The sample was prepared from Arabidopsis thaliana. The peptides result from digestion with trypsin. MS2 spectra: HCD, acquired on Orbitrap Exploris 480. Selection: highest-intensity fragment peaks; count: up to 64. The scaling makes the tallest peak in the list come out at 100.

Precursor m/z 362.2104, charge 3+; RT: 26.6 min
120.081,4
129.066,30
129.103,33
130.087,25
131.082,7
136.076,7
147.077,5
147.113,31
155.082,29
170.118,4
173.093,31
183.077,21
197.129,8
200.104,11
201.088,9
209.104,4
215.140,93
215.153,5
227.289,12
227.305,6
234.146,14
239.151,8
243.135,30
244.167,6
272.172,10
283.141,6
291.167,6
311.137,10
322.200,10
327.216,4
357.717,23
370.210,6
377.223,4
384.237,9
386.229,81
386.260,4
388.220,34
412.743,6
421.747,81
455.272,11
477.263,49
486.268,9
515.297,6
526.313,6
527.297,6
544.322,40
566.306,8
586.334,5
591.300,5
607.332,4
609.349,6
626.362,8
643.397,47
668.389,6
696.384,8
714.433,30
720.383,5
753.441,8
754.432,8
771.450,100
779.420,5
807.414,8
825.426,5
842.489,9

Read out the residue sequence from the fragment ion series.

Precursor neutral mass is 1083.609 Da (m/z 362.2104, charge state 3+).

y series, read from the C-terminus, starting from water plus a proton (19.018):
y1 147.113: +128.095 = K
y2 234.146: +87.033 = S
y3 291.167: +57.021 = G
y4 388.220: +97.053 = P
y5 544.322: +156.102 = R
y6 643.397: +99.075 = V
y7 714.433: +71.036 = A
y8 771.450: +57.017 = G
y9 842.489: +71.039 = A
How far from the last y ion to MH+? 242.13 = a gap that could be E + L/I, or K + N

Combined: <gap 242.13>AGAVRPGSK. These steps give only the mass of each gap.

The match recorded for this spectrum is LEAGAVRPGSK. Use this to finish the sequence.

- LE: calculated 242.127, observed 242.13
The peptide's calculated mass is 1083.604 Da.

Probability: 90%
Peak labels: {"771.450": "y8", "215.140": "a2", "421.747": "y9^2", "386.229": "y8^2", "477.263": "y10-H2O^2", "643.397": "y6", "544.322": "y5", "388.220": "y4", "129.103": "y1-H2O", "147.113": "y1", "173.093": "internal EA-CO", "714.433": "y7", "129.066": "internal AG", "243.135": "b2", "155.082": "internal PG", "130.087": "y1-NH3", "357.717": "y7^2", "183.077": "internal EA-H2O", "234.146": "y2", "200.104": "internal AGA", "322.200": "y6^2", "842.489": "y9", "384.237": "internal GAVR", "201.088": "internal EA", "486.268": "y10^2", "626.362": "y6-NH3", "753.441": "y8-H2O", "291.167": "y3", "370.210": "y4-H2O", "412.743": "y9-H2O^2", "527.297": "y5-NH3", "526.313": "y5-H2O", "327.216": "internal AVR", "377.223": "y8-H2O^2"}